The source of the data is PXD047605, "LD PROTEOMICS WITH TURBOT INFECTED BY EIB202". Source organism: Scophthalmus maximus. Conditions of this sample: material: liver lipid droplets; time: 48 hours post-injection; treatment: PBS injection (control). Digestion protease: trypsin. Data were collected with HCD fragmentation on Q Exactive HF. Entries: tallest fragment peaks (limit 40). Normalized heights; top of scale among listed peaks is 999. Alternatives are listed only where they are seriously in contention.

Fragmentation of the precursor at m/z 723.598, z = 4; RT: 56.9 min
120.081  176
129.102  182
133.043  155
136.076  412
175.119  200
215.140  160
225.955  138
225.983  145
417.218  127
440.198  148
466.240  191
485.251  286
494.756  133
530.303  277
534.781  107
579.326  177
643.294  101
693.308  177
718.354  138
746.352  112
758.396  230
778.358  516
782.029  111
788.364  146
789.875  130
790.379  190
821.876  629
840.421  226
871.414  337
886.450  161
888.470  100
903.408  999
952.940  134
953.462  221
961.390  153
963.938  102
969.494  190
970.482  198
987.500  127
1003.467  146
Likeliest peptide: IGVM[+15.9949]LPMQTVYSGITSHVHVQM[+15.9949]C[+57.0215]DR
Probability: 90%
Matched intensity: 66% | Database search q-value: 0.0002
Labelled peaks:
- y1, 175.12
- y7, 961.39
- y11++, 693.31
- y13++, 778.36
- y14++, 821.88
- y15++, 903.41
- y16++, 952.94
- y17++, 1003.47
- b4, 417.22
- b5, 530.30
- b7, 758.40
- b8, 886.45
- b9, 987.50
- y14-CH4SO++, 789.88
- y15-CH4SO++, 871.41
- b9-H2O, 969.49
- b9-NH3, 970.48
- internal IT, 215.14
- imm(C(cam)), 133.04
- imm(Y), 136.08
- y14-CH4SO++ isotope, 790.38